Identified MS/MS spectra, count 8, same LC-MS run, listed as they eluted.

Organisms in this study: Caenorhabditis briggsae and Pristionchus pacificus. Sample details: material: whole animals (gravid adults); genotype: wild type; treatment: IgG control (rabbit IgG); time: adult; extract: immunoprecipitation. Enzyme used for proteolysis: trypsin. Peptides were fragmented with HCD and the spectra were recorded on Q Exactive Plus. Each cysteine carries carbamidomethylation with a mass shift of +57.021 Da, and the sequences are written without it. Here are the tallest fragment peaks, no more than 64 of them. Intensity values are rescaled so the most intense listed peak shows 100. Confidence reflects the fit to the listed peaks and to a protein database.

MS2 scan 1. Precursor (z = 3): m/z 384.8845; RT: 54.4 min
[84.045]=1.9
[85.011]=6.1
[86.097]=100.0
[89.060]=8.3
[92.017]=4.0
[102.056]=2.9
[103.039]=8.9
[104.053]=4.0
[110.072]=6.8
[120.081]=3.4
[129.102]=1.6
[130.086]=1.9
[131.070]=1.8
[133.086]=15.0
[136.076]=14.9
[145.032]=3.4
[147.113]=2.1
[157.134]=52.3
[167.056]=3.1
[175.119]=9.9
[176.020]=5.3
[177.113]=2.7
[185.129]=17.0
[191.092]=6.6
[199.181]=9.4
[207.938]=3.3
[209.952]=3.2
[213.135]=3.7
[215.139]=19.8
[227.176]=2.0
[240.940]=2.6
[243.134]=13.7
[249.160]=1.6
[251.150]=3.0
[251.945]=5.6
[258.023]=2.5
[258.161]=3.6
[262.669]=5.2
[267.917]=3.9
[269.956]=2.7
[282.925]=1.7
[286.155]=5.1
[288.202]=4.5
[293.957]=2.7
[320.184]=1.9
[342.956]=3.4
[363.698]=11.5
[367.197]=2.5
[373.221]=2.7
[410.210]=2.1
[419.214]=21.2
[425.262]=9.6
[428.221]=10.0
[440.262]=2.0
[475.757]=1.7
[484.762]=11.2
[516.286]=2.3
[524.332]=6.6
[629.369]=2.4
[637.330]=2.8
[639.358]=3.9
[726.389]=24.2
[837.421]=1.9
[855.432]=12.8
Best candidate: ALIESDVHIR, confident
PTMs: none
Neutral mass: 1151.632 Da
Fragment ions: [(84.045, "immonium E-H2O"), (86.097, "immonium L/I"), (102.056, "immonium E"), (110.072, "immonium H"), (157.134, "a_2"), (175.119, "y_1"), (185.129, "b_2"), (199.181, "internal-LI-CO"), (213.135, "y_3^2"), (215.139, "internal-IE-CO"), (227.176, "internal-LI"), (243.134, "internal-IE"), (251.150, "internal-HI"), (262.669, "y_4^2"), (288.202, "y_2"), (320.184, "y_5^2"), (363.698, "y_6^2"), (419.214, "y_7-H2O^2"), (425.262, "y_3"), (428.221, "y_7^2"), (475.757, "y_8-H2O^2"), (484.762, "y_8^2"), (524.332, "y_4"), (639.358, "y_5"), (726.389, "y_6"), (837.421, "y_7-H2O"), (855.432, "y_7")]

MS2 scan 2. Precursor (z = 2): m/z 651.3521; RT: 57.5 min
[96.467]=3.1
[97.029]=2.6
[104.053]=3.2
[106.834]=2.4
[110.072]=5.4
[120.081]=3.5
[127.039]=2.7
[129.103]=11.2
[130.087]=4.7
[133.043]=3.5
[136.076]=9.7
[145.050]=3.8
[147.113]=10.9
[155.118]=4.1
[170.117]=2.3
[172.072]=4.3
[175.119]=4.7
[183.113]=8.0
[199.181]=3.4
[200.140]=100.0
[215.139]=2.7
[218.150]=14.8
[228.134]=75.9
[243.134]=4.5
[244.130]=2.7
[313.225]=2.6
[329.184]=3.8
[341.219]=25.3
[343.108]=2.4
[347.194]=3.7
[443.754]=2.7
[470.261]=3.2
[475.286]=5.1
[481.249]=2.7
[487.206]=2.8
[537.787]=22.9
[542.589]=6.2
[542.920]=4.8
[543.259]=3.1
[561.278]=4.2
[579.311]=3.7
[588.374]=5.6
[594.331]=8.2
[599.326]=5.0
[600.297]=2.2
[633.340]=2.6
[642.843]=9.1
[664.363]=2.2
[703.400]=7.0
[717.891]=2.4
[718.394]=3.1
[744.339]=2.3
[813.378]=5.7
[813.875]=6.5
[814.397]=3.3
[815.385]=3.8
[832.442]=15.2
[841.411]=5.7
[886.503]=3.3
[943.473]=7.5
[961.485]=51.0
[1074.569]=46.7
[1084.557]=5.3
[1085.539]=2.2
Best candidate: NLIEEDLKEAK, confident
PTMs: none
Neutral mass: 1300.690 Da
Fragment ions: [(129.103, "y_1-H2O"), (130.087, "y_1-NH3"), (147.113, "y_1"), (200.140, "a_2"), (215.139, "internal-IE-CO"), (218.150, "y_2"), (228.134, "b_2"), (243.134, "internal-IE"), (313.225, "a_3"), (329.184, "y_3-H2O"), (341.219, "b_3"), (347.194, "y_3"), (470.261, "b_4"), (475.286, "y_4"), (481.249, "y_8^2"), (487.206, "internal-IEED"), (537.787, "y_9^2"), (588.374, "y_5"), (594.331, "y_10^2"), (642.843, "parent-NH3^2"), (703.400, "y_6"), (832.442, "y_7"), (943.473, "y_8-H2O"), (961.485, "y_8"), (1074.569, "y_9"), (1084.557, "b_9")]

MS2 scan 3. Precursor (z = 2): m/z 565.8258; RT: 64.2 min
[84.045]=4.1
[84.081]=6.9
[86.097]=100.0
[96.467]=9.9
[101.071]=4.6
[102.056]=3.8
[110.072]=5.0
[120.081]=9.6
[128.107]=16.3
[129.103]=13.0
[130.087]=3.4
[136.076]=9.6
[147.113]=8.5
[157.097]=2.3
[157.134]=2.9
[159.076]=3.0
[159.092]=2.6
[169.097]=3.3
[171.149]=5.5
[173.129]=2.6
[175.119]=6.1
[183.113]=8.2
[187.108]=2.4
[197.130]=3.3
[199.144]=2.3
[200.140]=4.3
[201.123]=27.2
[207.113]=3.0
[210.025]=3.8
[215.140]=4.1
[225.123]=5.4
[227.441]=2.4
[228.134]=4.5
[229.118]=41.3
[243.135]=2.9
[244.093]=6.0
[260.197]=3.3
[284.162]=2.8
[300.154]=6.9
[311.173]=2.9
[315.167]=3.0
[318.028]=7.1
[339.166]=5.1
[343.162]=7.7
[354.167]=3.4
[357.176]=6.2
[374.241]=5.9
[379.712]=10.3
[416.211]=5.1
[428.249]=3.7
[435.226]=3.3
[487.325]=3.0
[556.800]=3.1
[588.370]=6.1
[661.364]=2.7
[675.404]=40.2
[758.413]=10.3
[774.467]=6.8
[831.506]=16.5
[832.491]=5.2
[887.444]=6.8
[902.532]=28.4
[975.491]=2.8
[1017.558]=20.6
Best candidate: IDAGVSTINLK, confident
PTMs: none
Neutral mass: 1129.637 Da
Fragment ions: [(84.081, "immonium K-NH3"), (86.097, "immonium L/I"), (129.103, "y_1-H2O"), (130.087, "y_1-NH3"), (147.113, "y_1"), (157.097, "internal-GV"), (169.097, "internal-VS-H2O"), (187.108, "internal-VS"), (197.130, "internal-TI-H2O"), (200.140, "internal-IN-CO"), (201.123, "a_2"), (215.140, "internal-TI"), (228.134, "internal-IN"), (229.118, "b_2"), (244.093, "internal-DAG"), (260.197, "y_2"), (300.154, "b_3"), (315.167, "internal-AGVS"), (339.166, "b_4-H2O"), (343.162, "internal-DAGV"), (357.176, "b_4"), (374.241, "y_3"), (487.325, "y_4"), (588.370, "y_5"), (675.404, "y_6"), (774.467, "y_7"), (902.532, "y_9"), (1017.558, "y_10")]

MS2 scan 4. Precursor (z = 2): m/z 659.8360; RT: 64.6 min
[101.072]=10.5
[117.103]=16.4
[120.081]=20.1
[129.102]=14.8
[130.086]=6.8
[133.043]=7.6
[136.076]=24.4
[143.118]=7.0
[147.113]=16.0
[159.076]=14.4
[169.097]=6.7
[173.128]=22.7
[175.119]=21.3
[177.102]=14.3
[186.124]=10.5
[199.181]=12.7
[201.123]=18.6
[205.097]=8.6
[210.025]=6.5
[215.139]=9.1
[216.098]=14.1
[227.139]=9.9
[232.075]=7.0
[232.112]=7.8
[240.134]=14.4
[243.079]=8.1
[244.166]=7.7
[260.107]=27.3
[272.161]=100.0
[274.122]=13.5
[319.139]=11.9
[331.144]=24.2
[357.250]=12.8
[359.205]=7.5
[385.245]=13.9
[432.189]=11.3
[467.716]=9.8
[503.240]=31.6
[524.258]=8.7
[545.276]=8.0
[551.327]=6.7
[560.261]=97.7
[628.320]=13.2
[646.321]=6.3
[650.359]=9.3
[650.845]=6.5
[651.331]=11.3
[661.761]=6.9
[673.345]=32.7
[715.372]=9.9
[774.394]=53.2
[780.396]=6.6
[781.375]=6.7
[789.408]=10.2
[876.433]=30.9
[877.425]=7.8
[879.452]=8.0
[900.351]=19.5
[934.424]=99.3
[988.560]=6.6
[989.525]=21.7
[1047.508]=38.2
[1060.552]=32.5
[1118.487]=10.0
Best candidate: TGIICTIGPACR, confident
PTMs: only the fixed ones
Neutral mass: 1317.657 Da
Fragment ions: [(133.043, "immonium C(cam)"), (159.076, "b_2"), (169.097, "internal-PA"), (175.119, "y_1"), (215.139, "internal-TI"), (232.075, "internal-AC"), (244.166, "a_3"), (272.161, "b_3"), (274.122, "internal-IC"), (357.250, "a_4"), (385.245, "b_4"), (432.189, "internal-CTIG"), (467.716, "y_8^2"), (503.240, "y_4"), (524.258, "y_9^2"), (545.276, "b_5"), (560.261, "y_5"), (646.321, "b_6"), (673.345, "y_6"), (774.394, "y_7"), (934.424, "y_8"), (1047.508, "y_9")]

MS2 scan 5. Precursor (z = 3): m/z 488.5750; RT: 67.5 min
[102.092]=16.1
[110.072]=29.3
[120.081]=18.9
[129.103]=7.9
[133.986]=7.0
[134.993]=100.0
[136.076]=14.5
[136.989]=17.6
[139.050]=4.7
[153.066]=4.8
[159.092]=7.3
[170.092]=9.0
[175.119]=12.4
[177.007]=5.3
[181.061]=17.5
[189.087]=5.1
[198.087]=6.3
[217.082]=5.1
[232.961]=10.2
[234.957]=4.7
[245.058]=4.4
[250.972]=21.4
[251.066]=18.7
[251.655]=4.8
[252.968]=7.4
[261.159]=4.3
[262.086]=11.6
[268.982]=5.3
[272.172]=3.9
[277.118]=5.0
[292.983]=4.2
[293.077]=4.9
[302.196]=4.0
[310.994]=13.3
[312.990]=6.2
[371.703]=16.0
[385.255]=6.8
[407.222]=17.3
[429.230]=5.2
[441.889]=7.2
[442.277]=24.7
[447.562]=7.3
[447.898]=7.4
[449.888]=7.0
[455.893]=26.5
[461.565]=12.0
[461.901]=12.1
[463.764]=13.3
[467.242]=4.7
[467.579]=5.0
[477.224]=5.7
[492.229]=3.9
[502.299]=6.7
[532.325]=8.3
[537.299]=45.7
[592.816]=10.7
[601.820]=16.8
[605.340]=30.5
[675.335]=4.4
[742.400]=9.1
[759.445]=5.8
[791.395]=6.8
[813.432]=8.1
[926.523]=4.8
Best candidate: NM(ox)EFLAHYGPLR, confident
PTMs: oxidation on M2
Neutral mass: 1462.703 Da
Fragment ions: [(110.072, "immonium H"), (120.081, "immonium F"), (136.076, "immonium Y"), (175.119, "y_1"), (198.087, "b_2-CH4SO"), (245.058, "b_2-NH3"), (262.086, "b_2"), (371.703, "y_6^2"), (385.255, "y_3"), (407.222, "y_7^2"), (442.277, "y_4"), (463.764, "y_8^2"), (467.242, "parent-CH4SO^3"), (467.579, "parent-CH4SO^3 isotope"), (537.299, "y_9^2"), (592.816, "y_10-H2O^2"), (601.820, "y_10^2"), (605.340, "y_5"), (675.335, "y_11^2"), (742.400, "y_6"), (813.432, "y_7"), (926.523, "y_8")]

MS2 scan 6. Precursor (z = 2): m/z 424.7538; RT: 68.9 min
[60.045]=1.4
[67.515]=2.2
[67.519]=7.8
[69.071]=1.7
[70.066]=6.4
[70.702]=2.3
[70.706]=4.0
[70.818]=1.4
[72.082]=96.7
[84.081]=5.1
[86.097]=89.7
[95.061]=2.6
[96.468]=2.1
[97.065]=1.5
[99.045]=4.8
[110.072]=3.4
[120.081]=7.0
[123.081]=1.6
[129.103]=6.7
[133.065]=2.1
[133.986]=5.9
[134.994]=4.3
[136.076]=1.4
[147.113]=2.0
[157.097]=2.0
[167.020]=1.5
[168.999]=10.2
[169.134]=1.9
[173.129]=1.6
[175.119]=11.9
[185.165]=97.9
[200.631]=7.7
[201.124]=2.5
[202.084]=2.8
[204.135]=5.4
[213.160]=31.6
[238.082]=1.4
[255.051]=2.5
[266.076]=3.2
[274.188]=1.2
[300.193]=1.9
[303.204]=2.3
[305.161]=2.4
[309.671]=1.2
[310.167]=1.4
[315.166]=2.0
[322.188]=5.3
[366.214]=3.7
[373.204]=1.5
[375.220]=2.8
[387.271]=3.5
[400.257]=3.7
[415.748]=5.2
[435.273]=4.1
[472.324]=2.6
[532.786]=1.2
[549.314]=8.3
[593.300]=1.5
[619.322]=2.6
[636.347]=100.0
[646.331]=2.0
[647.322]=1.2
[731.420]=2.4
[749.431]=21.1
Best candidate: VLSNLFR, confident
PTMs: none
Neutral mass: 847.493 Da
Fragment ions: [(60.045, "immonium S"), (72.082, "immonium V"), (86.097, "immonium L/I"), (120.081, "immonium F"), (173.129, "internal-LS-CO"), (175.119, "y_1"), (185.165, "a_2"), (201.124, "internal-LS"), (202.084, "internal-SN"), (213.160, "b_2"), (300.193, "b_3"), (305.161, "y_2-NH3"), (309.671, "y_5-H2O^2"), (310.167, "y_5-NH3^2"), (315.166, "internal-LSN"), (322.188, "y_2"), (366.214, "y_6-H2O^2"), (375.220, "y_6^2"), (415.748, "parent-H2O^2"), (435.273, "y_3"), (549.314, "y_4"), (619.322, "y_5-NH3"), (636.347, "y_5"), (731.420, "y_6-H2O"), (749.431, "y_6")]

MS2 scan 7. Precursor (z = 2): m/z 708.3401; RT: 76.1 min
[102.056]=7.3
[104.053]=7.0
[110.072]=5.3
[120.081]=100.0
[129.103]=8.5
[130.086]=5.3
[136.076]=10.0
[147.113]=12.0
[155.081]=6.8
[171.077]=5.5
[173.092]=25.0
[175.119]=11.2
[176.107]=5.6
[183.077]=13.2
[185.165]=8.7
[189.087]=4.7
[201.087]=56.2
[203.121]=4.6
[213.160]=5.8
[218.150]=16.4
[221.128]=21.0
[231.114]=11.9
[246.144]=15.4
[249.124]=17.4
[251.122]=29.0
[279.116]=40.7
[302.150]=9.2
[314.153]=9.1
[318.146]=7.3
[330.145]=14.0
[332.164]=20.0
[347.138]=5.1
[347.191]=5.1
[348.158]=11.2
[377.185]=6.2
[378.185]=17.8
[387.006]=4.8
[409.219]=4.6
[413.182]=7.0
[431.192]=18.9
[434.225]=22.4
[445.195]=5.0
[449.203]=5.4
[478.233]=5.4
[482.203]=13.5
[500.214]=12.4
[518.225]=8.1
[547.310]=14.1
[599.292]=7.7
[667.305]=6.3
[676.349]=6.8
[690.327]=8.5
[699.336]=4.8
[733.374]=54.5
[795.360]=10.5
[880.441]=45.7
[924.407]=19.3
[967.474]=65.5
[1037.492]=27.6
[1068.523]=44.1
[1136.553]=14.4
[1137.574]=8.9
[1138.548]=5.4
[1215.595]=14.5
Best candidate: EAFTSFGEISEAK, confident
PTMs: none
Neutral mass: 1414.666 Da
Fragment ions: [(102.056, "a_1"), (120.081, "immonium F"), (129.103, "y_1-H2O"), (130.086, "y_1-NH3"), (147.113, "y_1"), (171.077, "internal-TS-H2O"), (173.092, "a_2"), (183.077, "b_2-H2O"), (189.087, "internal-TS"), (201.087, "b_2"), (218.150, "y_2"), (221.128, "internal-FT-CO"), (231.114, "internal-FT-H2O"), (249.124, "internal-FT"), (330.145, "b_3-H2O"), (347.191, "y_3"), (348.158, "b_3"), (431.192, "b_4-H2O"), (434.225, "y_4"), (449.203, "b_4"), (518.225, "b_5-H2O"), (547.310, "y_5"), (599.292, "y_11-H2O^2"), (676.349, "y_6"), (699.336, "parent-H2O^2"), (733.374, "y_7"), (880.441, "y_8"), (967.474, "y_9"), (1068.523, "y_10"), (1215.595, "y_11")]

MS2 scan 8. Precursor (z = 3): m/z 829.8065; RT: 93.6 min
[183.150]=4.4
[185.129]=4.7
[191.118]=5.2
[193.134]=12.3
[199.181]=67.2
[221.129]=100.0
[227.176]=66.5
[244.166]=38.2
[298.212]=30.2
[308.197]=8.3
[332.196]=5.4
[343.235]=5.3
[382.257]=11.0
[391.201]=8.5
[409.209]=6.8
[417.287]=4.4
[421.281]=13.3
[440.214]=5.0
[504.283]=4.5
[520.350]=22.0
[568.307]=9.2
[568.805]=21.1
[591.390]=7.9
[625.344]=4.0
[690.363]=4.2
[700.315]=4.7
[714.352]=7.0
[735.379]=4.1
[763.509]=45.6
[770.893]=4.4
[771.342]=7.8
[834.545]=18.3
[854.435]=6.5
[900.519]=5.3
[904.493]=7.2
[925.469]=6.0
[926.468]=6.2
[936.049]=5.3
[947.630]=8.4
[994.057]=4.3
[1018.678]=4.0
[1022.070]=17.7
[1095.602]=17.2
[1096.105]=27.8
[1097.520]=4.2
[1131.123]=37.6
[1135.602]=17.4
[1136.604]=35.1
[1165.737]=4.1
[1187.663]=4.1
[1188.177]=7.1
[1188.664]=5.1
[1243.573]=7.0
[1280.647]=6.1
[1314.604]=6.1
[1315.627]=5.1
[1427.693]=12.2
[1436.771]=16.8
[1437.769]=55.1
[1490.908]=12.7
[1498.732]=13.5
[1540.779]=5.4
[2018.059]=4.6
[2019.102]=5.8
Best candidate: ILAFGDAATHPLDFAIAPPLLVPK, confident
PTMs: none
Neutral mass: 2486.398 Da
Fragment ions: [(185.129, "internal-LA"), (199.181, "a_2"), (227.176, "b_2"), (244.166, "y_2"), (298.212, "b_3"), (308.197, "internal-PPL"), (332.196, "internal-LAF"), (343.235, "y_3"), (382.257, "y_7^2"), (421.281, "internal-PPLL"), (520.350, "internal-PPLLV"), (735.379, "b_14^2"), (763.509, "y_7"), (770.893, "b_15^2"), (834.545, "y_8"), (900.519, "y_17^2"), (936.049, "y_18^2"), (947.630, "y_9"), (1022.070, "y_20^2"), (1095.602, "y_21^2"), (1096.105, "y_21^2 isotope"), (1131.123, "y_22^2"), (1165.737, "y_11"), (1187.663, "y_23^2"), (1490.908, "y_14"), (1540.779, "b_15")]